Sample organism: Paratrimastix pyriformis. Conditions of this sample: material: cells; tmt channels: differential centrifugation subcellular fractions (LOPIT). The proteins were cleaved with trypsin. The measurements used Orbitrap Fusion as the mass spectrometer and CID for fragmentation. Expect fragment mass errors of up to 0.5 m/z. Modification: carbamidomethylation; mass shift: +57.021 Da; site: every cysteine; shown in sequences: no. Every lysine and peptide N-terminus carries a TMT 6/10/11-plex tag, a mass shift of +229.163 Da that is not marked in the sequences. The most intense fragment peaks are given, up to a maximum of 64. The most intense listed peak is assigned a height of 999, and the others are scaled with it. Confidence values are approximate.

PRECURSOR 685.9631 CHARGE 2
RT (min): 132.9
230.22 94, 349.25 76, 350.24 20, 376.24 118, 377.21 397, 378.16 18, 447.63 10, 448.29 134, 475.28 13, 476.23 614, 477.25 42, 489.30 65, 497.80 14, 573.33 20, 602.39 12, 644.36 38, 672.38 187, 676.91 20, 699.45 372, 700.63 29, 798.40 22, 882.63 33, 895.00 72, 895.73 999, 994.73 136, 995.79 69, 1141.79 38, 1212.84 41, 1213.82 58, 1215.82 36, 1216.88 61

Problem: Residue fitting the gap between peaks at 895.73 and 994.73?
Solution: Difference 99.00, in line with valine (V) (residue mass 99.07).

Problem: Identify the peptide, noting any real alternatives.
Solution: FVPVPLLK
Confidence: 99%

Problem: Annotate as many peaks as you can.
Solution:
349.25  a1
376.24  y1
377.21  b1
378.16  b1 iso1
448.29  a2
476.23  b2
477.25  b2 iso1
489.30  y2
573.33  b3
602.39  y3
644.36  a4
672.38  b4
699.45  y4
700.63  y4 iso1
798.40  y5
882.63  b6
895.73  y6
994.73  y7
995.79  y7 iso1

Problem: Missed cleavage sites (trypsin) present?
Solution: It has none.